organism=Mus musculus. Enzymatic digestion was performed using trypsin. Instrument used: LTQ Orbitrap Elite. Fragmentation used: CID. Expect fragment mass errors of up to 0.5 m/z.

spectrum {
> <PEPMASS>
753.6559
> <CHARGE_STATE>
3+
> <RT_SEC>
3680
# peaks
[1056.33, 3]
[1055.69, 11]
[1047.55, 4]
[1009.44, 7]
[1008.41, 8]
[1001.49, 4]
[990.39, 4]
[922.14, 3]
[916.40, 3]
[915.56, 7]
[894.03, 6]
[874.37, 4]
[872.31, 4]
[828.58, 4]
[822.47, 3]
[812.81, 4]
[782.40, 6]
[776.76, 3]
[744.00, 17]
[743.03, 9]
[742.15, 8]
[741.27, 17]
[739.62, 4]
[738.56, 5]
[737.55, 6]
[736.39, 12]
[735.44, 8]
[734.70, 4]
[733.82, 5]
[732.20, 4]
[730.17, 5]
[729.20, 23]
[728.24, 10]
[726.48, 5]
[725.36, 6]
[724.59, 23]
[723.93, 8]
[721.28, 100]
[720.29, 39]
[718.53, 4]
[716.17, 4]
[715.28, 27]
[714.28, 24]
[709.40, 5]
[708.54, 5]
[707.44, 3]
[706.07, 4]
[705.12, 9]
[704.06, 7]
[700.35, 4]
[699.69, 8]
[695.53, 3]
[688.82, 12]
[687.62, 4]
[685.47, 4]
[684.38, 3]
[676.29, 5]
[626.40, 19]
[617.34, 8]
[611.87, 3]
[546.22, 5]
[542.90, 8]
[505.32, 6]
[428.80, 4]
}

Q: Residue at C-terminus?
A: Arginine, written R.

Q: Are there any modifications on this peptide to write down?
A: Affirmative: phosphorylation on S11.

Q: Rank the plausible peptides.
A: ASVGDSSQEFS[+79.9663]PIQEAQQDR (confidence 0.99)

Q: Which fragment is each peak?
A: [(542.90, "y(9)++"), (546.22, "y(4)"), (617.34, "y(5)"), (626.40, "y(10)++"), (699.69, "y(11)++"), (714.28, "b(8)-H2O"), (715.28, "b(8)-NH3 or y(12)-H3PO4++"), (721.28, "precursor-H3PO4+++"), (728.24, "y(6)-H2O"), (732.20, "b(8)"), (874.37, "y(7)"), (915.56, "y(15)++"), (1008.41, "b(10)"), (1009.44, "b(10) isotope")]

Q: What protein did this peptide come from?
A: AP-4 complex accessory subunit RUSC2 (Rusc2, Q80U22), residues 562 to 581.